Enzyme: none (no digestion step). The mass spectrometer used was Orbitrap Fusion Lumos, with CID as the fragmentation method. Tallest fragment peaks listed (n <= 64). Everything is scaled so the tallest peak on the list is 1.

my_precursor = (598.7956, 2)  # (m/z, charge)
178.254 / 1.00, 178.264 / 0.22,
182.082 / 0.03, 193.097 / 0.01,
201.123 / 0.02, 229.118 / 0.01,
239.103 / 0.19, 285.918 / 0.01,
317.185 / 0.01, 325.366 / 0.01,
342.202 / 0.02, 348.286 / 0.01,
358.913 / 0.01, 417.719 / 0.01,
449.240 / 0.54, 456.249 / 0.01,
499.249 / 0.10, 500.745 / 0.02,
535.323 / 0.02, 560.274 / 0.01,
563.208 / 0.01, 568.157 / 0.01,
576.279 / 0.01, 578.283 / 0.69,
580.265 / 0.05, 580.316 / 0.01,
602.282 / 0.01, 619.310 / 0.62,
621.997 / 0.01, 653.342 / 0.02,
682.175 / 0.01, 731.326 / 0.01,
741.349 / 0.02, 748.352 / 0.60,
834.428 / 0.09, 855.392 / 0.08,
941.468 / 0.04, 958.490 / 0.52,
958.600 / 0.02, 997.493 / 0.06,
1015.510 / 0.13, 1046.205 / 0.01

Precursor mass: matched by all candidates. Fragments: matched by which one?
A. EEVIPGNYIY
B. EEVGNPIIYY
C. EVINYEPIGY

Select C (EVINYEPIGY). b and y ions matched: 2 for A, 2 for B and 13 for C.

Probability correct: 99%
Interpreted peaks:
y1: 182.082
a2: 201.123
b2: 229.118
y2: 239.103
b3: 342.202
y4: 449.240
b4: 456.249
y5-18: 560.274
y5: 578.283
b5-17: 602.282
b5: 619.310
b6-17: 731.326
y6: 741.349
b6: 748.352
y7: 855.392
b8-17: 941.468
b8: 958.490
b9-18: 997.493
b9: 1015.510